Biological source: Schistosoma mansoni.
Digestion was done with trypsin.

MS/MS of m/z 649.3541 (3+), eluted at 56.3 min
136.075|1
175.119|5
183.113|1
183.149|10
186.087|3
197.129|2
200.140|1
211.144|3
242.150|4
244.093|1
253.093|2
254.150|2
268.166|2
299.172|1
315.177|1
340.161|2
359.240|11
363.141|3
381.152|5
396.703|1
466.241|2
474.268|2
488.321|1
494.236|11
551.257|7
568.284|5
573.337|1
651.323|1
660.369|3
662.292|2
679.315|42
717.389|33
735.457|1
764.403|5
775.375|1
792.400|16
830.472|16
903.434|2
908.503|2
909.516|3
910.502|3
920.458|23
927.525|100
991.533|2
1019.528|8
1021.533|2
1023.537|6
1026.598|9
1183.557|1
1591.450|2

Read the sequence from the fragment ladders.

A neutral mass of 1945.040 Da follows from the precursor at m/z 649.3541 with charge 3+.

y series, read from the C-terminus, starting from water plus a proton (19.018):
y1 175.119: +156.101 = R
y3 359.240: +184.121 = a mass that would fit A + L/I
y4 474.268: +115.028 = D
y5 573.337: +99.069 = V
y6 660.369: +87.032 = S
y7 717.389: +57.020 = G
y8 830.472: +113.083 = L/I
y9 927.525: +97.053 = P
y10 1026.598: +99.073 = V
MH+ exceeds the last y ion by 919.45, corresponding to a gap (residues unknown)

Reading the b ions from the N-terminus, with a proton (1.007) as the start:
b2 253.093: +252.086 = a mass that would fit D + H
b3 381.152: +128.059 = Q
b4 494.236: +113.084 = L/I
b5 551.257: +57.021 = G
b6 679.315: +128.058 = Q
b7 792.400: +113.085 = L/I
b8 920.458: +128.058 = Q
b9 1019.528: +99.070 = V

Sequence with mass gaps: {252.086}QLGQLQVPLGSVD{184.121}R. Any L could be I.

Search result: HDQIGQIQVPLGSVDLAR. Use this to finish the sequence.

Gap 252.086 -> HD (252.086)
Gap 184.121 -> LA (184.121)
Whole peptide: calculated 1945.038 Da, measured 1945.040.

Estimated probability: 99%
Assigned peaks: 175.119 -> y1; 183.149 -> int(PL-CO); 186.087 -> int(GQ); 197.129 -> int(VP); 211.144 -> int(PL); 242.150 -> int(QI); 244.093 -> int(DQ); 253.093 -> b2; 268.166 -> int(PLG); 299.172 -> int(QIG); 340.161 -> b6(2+); 359.240 -> y3; 363.141 -> b3-H2O; 381.152 -> b3; 396.703 -> b7(2+); 466.241 -> a4; 474.268 -> y4; 494.236 -> b4; 551.257 -> b5; 573.337 -> y5; 651.323 -> a6; 660.369 -> y6; 662.292 -> b6-NH3; 679.315 -> b6; 717.389 -> y7; 764.403 -> a7; 775.375 -> b7-NH3; 792.400 -> b7; 830.472 -> y8; 903.434 -> b8-NH3; 909.516 -> y9-H2O; 910.502 -> y9-NH3; 920.458 -> b8; 927.525 -> y9; 991.533 -> a9; 1019.528 -> b9; 1026.598 -> y10